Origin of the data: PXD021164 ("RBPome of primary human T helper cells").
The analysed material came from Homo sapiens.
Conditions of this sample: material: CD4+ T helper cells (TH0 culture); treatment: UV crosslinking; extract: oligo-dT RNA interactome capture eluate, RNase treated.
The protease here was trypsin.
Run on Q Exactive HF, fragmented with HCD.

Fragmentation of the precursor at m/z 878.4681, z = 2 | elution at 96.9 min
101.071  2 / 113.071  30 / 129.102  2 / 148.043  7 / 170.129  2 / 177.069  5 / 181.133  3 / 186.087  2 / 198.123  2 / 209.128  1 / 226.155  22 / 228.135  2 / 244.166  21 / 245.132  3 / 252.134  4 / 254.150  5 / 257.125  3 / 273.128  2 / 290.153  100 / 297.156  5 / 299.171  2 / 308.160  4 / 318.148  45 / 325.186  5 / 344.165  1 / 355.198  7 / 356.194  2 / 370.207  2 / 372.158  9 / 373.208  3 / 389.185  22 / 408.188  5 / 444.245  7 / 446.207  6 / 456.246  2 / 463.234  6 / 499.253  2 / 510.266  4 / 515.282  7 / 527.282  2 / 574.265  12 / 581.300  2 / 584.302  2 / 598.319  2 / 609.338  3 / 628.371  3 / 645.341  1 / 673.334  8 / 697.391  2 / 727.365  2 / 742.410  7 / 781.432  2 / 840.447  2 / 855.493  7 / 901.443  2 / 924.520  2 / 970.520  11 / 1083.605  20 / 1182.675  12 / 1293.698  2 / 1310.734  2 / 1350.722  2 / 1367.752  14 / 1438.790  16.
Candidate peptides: {"(cam)-M(ox)IAGQVLDINLAAEPK": "70%"}
Fragment matches: {"y2": 244.166, "y3": 373.208, "y4": 444.245, "y5": 515.282, "y6": 628.371, "y7": 742.410, "y8": 855.493, "y9": 970.520, "y10": 1083.605, "y11": 1182.675, "y12": 1310.734, "y13": 1367.752, "y14": 1438.790, "b2": 318.148, "b3": 389.185, "b4": 446.207, "b5": 574.265, "b6": 673.334, "b8": 901.443, "y1-H2O": 129.102, "y2-H2O": 226.155, "y3-H2O": 355.198, "y12-NH3": 1293.698, "y13-NH3": 1350.722, "b2-CH4SO": 254.150, "b3-CH4SO": 325.186, "b5-CH4SO": 510.266, "b6-CH4SO": 609.338, "a1": 177.069, "a2": 290.153, "a6": 645.341, "int(GQ)": 186.087, "int(QV)": 228.135, "int(AGQ)": 257.125, "int(NLA)": 299.171, "int(AGQV)": 356.194, "int(IAGQ)": 370.207, "int(QVLD)": 456.246, "immonium Q": 101.071}